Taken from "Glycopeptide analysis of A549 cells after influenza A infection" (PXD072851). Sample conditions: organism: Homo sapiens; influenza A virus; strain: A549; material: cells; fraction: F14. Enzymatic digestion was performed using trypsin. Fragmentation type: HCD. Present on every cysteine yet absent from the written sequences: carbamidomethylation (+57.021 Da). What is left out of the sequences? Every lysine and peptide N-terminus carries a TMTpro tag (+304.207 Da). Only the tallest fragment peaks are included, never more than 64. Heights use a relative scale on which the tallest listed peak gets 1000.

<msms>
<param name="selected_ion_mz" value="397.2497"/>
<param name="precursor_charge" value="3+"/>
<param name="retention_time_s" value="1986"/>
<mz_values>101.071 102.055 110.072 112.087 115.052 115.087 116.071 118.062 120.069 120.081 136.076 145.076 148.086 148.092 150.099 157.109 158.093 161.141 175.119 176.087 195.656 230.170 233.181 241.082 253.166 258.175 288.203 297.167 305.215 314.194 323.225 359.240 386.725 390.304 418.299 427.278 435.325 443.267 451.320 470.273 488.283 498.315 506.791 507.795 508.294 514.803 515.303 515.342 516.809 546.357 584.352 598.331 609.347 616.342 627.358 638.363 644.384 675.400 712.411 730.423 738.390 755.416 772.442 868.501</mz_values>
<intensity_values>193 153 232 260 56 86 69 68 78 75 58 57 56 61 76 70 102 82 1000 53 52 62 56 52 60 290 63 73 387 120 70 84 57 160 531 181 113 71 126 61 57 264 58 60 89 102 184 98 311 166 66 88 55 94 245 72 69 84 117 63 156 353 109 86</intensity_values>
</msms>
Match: LQEALRR (prob. 0.80); LQEAIRR (prob. 0.05)
Annotated peaks (top candidate): [(101.071, "Q immonium"), (102.055, "E immonium"), (112.087, "R-NH3 immonium"), (157.109, "y1-H2O"), (158.093, "y1-NH3"), (175.119, "y1"), (258.175, "y4 2+"), (305.215, "intact tag"), (314.194, "y2-NH3"), (386.725, "y6 2+"), (390.304, "a1"), (418.299, "b1"), (427.278, "y3-NH3"), (470.273, "internal-EALR"), (498.315, "y4-NH3"), (515.342, "y4"), (546.357, "b2"), (627.358, "y5-NH3"), (644.384, "y5"), (675.400, "b3"), (755.416, "y6-NH3"), (772.442, "y6")]